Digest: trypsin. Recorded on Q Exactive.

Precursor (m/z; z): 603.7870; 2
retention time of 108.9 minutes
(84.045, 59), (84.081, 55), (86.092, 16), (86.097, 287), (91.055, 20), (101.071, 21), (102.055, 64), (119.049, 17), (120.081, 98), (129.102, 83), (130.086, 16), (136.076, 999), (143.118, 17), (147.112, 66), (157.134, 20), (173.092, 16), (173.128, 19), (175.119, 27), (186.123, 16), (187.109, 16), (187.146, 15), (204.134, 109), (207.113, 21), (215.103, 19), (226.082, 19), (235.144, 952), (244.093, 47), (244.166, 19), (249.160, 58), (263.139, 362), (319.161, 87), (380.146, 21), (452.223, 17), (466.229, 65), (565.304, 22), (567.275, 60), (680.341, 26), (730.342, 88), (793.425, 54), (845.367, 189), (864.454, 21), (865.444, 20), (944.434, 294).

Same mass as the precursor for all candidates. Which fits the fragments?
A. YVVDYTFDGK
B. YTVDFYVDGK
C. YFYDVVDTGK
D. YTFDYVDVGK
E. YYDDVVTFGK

Option: A; peptide: YVVDYTFDGK. The matched b and y ions number 9 for A, 3 for B, 2 for C, 2 for D and 2 for E.

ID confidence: 0.99
Assigned peaks:
- imm(K-NH3), 84.081
- imm(F), 120.081
- y1-H2O, 129.102
- y1-NH3, 130.086
- imm(Y), 136.076
- y1, 147.112
- y2-H2O, 186.123
- y2-NH3, 187.109
- y2, 204.134
- internal-VD, 215.103
- a2, 235.144
- b2, 263.139
- y3, 319.161
- internal-DYT, 380.146
- y4, 466.229
- y5, 567.275
- y6, 730.342
- y7, 845.367
- y8, 944.434